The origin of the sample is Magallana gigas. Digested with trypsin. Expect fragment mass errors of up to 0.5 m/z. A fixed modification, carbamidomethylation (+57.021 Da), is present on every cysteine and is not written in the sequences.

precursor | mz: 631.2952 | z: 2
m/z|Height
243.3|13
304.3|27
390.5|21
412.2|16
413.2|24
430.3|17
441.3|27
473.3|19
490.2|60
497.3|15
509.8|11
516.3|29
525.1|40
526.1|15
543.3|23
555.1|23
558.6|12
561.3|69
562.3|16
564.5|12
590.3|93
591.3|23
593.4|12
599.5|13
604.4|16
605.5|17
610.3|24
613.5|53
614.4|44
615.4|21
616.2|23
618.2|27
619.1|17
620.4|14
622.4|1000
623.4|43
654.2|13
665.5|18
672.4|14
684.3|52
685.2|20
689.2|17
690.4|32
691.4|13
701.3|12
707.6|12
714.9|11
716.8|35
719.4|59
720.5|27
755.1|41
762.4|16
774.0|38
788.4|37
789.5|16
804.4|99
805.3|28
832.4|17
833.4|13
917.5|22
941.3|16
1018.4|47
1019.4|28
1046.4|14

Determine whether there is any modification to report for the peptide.
None.

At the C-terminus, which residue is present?
Arginine (R).

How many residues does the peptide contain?
The peptide has 10 residues.

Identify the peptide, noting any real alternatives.
QSEINEAWER (prob. 99%)

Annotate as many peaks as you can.
m/z 622.4: precursor-H2O++
m/z 804.4: y6
m/z 561.3: y4
m/z 490.2: y3
m/z 684.3: b6-NH3
m/z 690.4: y5
m/z 805.3: y6 isotope
m/z 304.3: y2
m/z 441.3: b4-NH3
m/z 543.3: y4-H2O
m/z 917.5: y7
m/z 685.2: b6-NH3 isotope
m/z 562.3: y4 isotope
m/z 691.4: y5 isotope